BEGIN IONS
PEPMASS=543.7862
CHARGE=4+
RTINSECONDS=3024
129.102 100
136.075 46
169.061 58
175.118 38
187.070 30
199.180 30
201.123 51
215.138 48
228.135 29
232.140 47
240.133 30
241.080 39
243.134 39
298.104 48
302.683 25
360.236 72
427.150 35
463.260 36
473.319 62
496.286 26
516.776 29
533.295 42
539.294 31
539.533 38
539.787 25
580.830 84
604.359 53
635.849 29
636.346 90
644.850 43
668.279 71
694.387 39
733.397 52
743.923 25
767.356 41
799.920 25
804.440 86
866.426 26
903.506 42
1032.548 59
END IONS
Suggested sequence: QGEELEVVQKEVAEMLKGR
ID confidence: 99%
Mods: none
Chemical formula: C92H158N26O32S
Precursor error: -4.6 ppm
Bonds covered: 14 of 18
Taxon: Homo sapiens
Order not shown by the fragments: Q1-L5
Peaks accounted for:
mz,ion
169.061,b2-NH3+
175.118,y1+
187.070,int GE
215.138,int EL-CO
228.135,int VQ
232.140,y2+
243.134,int EL
298.104,b3-NH3+
302.683,y5++
360.236,y3+
427.150,b4-NH3+
463.260,y12+++
473.319,y4+
496.286,y13+++
516.776,y9++
539.294,y14+++
539.533,prec-NH3++++
539.787,prec-NH3++++ M+1
580.830,y10++
604.359,y5+
635.849,y11-H2O++
636.346,y11-NH3++
644.850,y11++
668.279,b6-H2O+
694.387,y12++
733.397,y6+
743.923,y13++
767.356,b7-H2O+
799.920,y14-NH3++
804.440,y7+
866.426,b8-H2O+
903.506,y8+
1032.548,y9+

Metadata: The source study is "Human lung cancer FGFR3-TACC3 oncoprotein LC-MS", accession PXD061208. Material from Homo sapiens was analysed. The sample: strain: A549; material: cell lysate immunoprecipitate; genotype: FGFR3 overexpression; extract: anti-FLAG immunoprecipitation. Enzyme: trypsin. Instrument = Orbitrap Exploris 480; fragmentation = HCD.